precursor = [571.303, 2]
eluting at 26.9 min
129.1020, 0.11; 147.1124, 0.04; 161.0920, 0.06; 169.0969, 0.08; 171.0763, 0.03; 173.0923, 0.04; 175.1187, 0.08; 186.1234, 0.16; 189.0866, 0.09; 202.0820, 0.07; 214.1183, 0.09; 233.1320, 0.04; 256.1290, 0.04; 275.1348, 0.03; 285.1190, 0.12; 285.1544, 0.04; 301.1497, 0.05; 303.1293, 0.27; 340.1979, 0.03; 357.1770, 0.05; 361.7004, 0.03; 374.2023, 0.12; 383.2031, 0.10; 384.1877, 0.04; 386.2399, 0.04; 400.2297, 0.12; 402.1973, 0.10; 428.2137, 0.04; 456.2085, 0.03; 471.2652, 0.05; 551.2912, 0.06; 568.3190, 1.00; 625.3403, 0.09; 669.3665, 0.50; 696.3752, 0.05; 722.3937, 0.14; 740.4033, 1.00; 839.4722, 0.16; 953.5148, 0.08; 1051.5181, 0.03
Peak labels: 175.12 = y1+ | 400.23 = y4+ | 471.27 = y5+ | 568.32 = y6+ | 669.37 = y7+ | 740.40 = y8+ | 839.47 = y9+ | 953.51 = y10+ | 189.09 = b2+ | 303.13 = b3+ | 402.20 = b4+ | 383.20 = y4-NH3+ | 551.29 = y6-NH3+ | 722.39 = y8-H2O+ | 361.70 = y8-H2O++ | 171.08 = b2-H2O+ | 285.12 = b3-H2O+ | 384.19 = b4-H2O+ | 456.21 = b5-NH3+ | 161.09 = a2+ | 275.13 = a3+ | 374.20 = a4+ | 169.10 = int(PA) | 173.09 = int(AT) | 186.12 = int(NV-CO) | 202.08 = int(SN) | 214.12 = int(NV) | 285.15 = int(NVA) | 301.15 = int(SNV)
Proposed peptide: TSNVATPAPAGR
ID confidence: secure
Lower-ranked matches: none found
PTMs: none
Matched intensity: 90%
Stretches of unproven order: T1-S2, P9-G11

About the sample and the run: organism=Marchantia polymorpha. The protease here was trypsin. Instrument and fragmentation method: Orbitrap Exploris 480, HCD.